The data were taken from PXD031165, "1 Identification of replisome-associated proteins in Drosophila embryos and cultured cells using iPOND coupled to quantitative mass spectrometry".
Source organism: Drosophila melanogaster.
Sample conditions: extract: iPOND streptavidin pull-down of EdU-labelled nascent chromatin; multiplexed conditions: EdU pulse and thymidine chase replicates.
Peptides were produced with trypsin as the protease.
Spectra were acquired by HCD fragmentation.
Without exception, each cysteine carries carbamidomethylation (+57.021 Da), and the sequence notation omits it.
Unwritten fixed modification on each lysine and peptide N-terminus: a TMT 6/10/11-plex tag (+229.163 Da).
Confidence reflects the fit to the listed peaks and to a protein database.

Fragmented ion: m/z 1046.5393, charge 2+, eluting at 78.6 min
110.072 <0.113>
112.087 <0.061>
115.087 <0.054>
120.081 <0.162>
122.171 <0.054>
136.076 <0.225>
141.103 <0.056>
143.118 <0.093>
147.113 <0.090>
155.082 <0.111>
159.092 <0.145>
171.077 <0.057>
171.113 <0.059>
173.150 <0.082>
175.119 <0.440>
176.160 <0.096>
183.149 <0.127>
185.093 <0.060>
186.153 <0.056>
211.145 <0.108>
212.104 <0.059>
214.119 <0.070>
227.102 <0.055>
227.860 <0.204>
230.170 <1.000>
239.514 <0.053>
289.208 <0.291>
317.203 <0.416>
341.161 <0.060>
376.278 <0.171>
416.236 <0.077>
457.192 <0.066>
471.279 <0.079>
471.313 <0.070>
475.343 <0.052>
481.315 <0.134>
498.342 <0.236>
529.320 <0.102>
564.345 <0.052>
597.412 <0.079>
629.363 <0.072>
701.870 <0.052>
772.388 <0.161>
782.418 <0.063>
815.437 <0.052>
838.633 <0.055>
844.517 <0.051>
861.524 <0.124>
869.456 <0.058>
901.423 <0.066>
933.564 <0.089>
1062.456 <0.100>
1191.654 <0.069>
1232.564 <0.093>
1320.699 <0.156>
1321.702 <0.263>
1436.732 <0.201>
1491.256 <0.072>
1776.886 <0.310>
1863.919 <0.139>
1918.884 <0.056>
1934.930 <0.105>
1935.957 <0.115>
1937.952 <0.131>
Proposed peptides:
#1 SPGWDECVAYTVPLIR, almost certain, 99%
Chemical formula: C92[13C]4H147N22[15N]O27S
Precursor error: -1.0 ppm
Bond coverage: 8 of 15
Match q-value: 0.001
Organism: Drosophila melanogaster
Observed mass: 2091.064 Da
Residues the ladder does not order: P2-G3, W4-D5, C7-A9, Y10-T11, P13-I15
Fragment matches:
- y1, 175.12
- y4, 498.34
- y5, 597.41
- y7, 861.52
- y10, 1191.65
- y11, 1320.70
- b1, 317.20
- b3, 471.28
- b5, 772.39
- b6, 901.42
- y4-NH3, 481.32
- a1, 289.21
- internal PGW, 341.16
- immonium R-NH3, 112.09
- immonium Y, 136.08
- immonium W, 159.09
- intact tag, 230.17